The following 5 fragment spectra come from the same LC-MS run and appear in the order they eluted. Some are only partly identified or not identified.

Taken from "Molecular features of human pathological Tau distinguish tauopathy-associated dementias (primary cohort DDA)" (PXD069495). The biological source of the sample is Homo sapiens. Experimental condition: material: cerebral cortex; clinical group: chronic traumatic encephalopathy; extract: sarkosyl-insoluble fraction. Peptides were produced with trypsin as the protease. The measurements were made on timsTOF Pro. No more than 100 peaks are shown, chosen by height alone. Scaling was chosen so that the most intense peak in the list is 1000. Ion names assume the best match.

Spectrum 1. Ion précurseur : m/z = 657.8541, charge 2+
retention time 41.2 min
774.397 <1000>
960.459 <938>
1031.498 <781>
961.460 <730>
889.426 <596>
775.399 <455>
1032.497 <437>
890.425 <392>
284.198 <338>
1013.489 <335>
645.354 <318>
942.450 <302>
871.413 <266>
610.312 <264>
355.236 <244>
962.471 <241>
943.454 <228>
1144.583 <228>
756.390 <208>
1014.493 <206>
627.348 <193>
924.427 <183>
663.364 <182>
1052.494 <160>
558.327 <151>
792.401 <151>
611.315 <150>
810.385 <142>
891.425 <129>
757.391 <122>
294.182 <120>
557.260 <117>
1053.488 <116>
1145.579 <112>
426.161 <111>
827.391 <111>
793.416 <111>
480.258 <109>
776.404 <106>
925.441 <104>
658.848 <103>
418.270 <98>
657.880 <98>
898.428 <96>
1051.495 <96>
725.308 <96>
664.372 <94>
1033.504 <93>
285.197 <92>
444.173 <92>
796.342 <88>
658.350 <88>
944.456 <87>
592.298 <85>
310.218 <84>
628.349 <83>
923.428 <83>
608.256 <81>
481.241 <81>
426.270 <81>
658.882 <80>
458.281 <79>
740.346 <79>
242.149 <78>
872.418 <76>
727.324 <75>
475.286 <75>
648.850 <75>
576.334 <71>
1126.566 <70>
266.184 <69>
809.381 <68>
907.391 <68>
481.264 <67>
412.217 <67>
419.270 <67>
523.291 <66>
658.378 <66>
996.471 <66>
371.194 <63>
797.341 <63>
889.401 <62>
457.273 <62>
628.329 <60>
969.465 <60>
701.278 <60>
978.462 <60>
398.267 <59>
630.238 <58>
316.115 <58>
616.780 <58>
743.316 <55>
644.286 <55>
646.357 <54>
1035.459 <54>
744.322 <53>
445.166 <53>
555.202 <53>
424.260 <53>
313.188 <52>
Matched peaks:
418.270: y4
475.286: y5
558.327: y6
645.354: y7
774.397: y8
889.426: y9
960.459: y10
1031.498: y11
1144.583: y12
284.198: b3
355.236: b4
426.270: b5
457.273: y5-H2O
627.348: y7-H2O
628.329: y7-NH3
756.390: y8-H2O
871.413: y9-H2O
942.450: y10-H2O
1013.489: y11-H2O
1126.566: y12-H2O
266.184: b3-H2O
523.291: b6-H2O
648.850: prec-H2O 2+
316.115: internal-ADE
371.194: internal-LAAD
628.349: y7-H2O isotope
646.357: y7 isotope
757.391: y8-H2O isotope
775.399: y8 isotope
776.404: y8 2nd isotope
872.418: y9-H2O isotope
890.425: y9 isotope
891.425: y9 2nd isotope
943.454: y10-H2O isotope
944.456: y10-H2O 2nd isotope
961.460: y10 isotope
962.471: y10 2nd isotope
1014.493: y11-H2O isotope
1032.497: y11 isotope
1033.504: y11 2nd isotope
1145.579: y12 isotope
Candidate peptides:
- GILAADEST[Dehydrated]GSIAK - 40%
- GILAADES[Dehydrated]TGSIAK - 20%
- GILAADE[Dehydrated]STGSIAK - 15%
- GILAADESTGS[Dehydrated]IAK - 5%

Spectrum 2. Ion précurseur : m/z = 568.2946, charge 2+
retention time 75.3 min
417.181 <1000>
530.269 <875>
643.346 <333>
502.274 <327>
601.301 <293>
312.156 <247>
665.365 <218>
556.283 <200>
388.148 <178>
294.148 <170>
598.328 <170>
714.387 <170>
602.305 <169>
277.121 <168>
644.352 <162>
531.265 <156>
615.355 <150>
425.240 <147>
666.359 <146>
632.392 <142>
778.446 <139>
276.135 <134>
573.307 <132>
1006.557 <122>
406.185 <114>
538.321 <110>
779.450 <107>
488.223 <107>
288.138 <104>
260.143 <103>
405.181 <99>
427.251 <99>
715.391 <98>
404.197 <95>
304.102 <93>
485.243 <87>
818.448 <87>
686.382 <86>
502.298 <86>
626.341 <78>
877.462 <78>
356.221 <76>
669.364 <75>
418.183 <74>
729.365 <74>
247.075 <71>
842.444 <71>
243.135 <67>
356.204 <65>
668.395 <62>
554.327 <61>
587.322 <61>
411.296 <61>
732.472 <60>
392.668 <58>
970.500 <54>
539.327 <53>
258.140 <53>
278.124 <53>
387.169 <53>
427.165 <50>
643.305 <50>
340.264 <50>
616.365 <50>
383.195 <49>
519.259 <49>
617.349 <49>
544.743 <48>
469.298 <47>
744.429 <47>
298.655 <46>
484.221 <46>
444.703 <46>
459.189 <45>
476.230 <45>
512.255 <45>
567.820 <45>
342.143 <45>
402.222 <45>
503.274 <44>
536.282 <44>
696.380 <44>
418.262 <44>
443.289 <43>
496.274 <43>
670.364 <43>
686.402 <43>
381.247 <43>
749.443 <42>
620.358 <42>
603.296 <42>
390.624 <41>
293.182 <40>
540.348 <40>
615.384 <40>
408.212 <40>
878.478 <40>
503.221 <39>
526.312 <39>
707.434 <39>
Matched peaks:
294.148: y2
288.138: b2
417.181: b3
530.269: b4
643.346: b5
714.387: b6
842.444: b7
970.500: b8
276.135: y2-H2O
277.121: y2-NH3
404.197: y3-H2O
405.181: y3-NH3
512.255: b4-H2O
696.380: b6-H2O
260.143: a2
502.274: a4
615.355: a5
356.221: internal-ELL
278.124: y2-NH3 isotope
418.183: b3 isotope
503.274: a4 isotope
644.352: b5 isotope
715.391: b6 isotope
Candidate peptides:
- LC[Propionamide]ELLAQQF - 99%
Molecular formula: C51H82N12O15S | Intensity explained: 42% | Bond coverage: 7 of 8 | Cleavage: one end was not made by the enzyme

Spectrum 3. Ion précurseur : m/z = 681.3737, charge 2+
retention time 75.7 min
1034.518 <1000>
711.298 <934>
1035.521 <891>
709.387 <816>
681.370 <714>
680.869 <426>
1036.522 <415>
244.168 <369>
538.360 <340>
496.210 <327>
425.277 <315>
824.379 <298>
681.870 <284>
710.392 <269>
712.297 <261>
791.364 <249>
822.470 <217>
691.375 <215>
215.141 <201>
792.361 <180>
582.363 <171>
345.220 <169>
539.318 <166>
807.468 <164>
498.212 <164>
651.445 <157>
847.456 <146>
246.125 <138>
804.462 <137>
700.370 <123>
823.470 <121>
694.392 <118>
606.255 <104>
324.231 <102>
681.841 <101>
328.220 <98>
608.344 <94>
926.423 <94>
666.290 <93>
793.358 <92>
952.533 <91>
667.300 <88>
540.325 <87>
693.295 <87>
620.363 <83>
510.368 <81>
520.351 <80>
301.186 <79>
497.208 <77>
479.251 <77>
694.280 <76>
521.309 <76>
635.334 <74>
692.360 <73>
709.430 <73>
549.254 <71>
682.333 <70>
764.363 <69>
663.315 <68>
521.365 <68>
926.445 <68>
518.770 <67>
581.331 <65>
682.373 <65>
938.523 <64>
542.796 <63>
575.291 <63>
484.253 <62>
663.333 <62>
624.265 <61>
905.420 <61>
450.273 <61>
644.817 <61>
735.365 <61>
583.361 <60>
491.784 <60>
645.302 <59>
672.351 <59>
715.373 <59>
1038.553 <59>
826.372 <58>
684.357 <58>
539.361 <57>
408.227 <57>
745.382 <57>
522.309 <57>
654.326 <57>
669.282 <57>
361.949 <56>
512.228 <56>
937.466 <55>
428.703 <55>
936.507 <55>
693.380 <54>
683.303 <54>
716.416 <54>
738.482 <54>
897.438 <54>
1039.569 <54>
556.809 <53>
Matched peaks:
244.168: y2
345.220: y3
496.210: y4
624.265: y5
711.298: y6
824.379: y7
937.466: y8
1034.518: y9
215.141: b2
328.220: b3
425.277: b4
538.360: b5
651.445: b6
738.482: b7
606.255: y5-H2O
693.295: y6-H2O
694.280: y6-NH3
520.351: b5-H2O
510.368: a5
681.370: prec 2+
324.231: internal-IIP
539.318: internal-PLISQ
539.361: b5 isotope
540.325: internal-PLISQ isotope
681.870: prec 2+ isotope
682.373: prec 2+ 2nd isotope
712.297: y6 isotope
1035.521: y9 isotope
1036.522: y9 2nd isotope
Candidate peptides:
- TIIPLISQC[Trioxidation]TPK - 90%
Molecular formula: C59H104N14O20S | Intensity explained: 52% | Bond coverage: 9 of 11

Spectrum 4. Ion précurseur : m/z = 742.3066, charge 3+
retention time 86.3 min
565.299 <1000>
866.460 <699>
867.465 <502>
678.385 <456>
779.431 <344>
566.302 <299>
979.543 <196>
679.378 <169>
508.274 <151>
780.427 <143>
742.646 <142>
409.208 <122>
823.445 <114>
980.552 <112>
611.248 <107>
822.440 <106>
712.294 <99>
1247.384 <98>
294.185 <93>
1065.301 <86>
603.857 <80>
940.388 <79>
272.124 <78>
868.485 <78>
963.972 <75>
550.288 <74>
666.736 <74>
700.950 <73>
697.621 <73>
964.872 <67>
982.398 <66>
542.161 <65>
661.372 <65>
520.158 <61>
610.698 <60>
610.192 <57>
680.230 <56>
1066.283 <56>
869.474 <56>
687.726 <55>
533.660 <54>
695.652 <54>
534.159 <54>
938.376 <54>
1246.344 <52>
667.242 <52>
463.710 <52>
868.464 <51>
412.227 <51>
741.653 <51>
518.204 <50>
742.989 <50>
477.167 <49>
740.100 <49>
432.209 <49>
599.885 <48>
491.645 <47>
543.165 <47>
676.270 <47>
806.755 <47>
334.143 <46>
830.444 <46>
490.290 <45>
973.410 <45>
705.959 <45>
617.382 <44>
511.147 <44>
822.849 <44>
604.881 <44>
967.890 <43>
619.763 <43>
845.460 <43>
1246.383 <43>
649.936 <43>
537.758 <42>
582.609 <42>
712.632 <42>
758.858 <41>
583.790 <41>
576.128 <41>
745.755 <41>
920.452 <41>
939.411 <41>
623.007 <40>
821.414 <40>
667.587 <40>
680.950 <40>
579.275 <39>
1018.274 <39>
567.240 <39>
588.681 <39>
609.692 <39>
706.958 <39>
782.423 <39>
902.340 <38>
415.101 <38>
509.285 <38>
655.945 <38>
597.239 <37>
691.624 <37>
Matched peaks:
294.185: y2
409.208: y3
508.274: y4
565.299: y5
678.385: y6
779.431: y7
866.460: y8
979.543: y9
334.143: b3
1246.383: b10
1065.301: b9-H2O
272.124: internal-GVD
566.302: y5 isotope
780.427: y7 isotope
867.465: y8 isotope
868.464: y8 2nd isotope
869.474: y8 3rd isotope
980.552: y9 isotope
Candidate peptides:
- FADDTYTESYISTIGVDFK, carrying an iron(III) ion in place of three protons (+52.911 Da) at an undetermined site - 90%

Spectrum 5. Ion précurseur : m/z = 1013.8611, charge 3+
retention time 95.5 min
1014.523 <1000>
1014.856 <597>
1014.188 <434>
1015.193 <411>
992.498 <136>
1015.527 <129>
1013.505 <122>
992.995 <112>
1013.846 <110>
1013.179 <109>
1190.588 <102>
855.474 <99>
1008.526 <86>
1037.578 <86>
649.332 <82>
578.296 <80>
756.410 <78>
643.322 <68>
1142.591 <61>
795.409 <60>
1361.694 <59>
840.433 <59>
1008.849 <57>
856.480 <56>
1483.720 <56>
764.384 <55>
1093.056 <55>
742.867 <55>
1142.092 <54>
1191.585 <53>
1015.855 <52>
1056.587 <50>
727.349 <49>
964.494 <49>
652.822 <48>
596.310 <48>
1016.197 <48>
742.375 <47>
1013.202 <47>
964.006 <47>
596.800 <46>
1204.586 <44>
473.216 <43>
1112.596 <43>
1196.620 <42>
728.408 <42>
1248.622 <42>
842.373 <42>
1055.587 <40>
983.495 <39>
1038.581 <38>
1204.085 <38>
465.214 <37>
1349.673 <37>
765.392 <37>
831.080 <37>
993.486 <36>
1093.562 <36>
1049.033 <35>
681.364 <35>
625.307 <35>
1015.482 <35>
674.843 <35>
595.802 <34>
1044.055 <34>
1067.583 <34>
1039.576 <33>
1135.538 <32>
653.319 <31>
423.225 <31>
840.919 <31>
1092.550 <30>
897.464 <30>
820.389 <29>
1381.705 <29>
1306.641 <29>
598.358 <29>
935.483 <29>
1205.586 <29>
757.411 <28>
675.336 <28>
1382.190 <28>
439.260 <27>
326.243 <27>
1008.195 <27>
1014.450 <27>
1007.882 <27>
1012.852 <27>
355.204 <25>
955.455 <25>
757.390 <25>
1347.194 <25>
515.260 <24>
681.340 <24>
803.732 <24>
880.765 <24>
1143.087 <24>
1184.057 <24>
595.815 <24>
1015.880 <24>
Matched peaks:
764.384: y8
964.494: y10
1190.588: y12
595.802: y12 2+
652.822: y13 2+
964.006: y19 2+
992.498: y20 2+
1049.033: y21 2+
1092.550: y22 2+
1142.092: y23 2+
473.216: b4
643.322: b6
756.410: b7
855.474: b8
1055.587: b10
1112.596: b11
423.225: y9-H2O 2+
955.455: y19-NH3 2+
983.495: y20-H2O 2+
625.307: b6-H2O
1037.578: b10-H2O
728.408: a7
326.243: internal-LIV
653.319: y13 2+ isotope
757.411: b7 isotope
765.392: y8 isotope
856.480: b8 isotope
992.995: y20 2+ isotope
1038.581: b10-H2O isotope
1039.576: b10-H2O 2nd isotope
1056.587: b10 isotope
1093.056: y22 2+ isotope
1093.562: y22 2+ 2nd isotope
1142.591: y23 2+ isotope
1143.087: y23 2+ 2nd isotope
1191.585: y12 isotope
Candidate peptides:
- WAQSGLIVSIGPPVESINPETVSGLSTGDK via the M+1 peak - 90%
Molecular formula: C134H216N34O46 | Intensity explained: 27% | Bond coverage: 11 of 29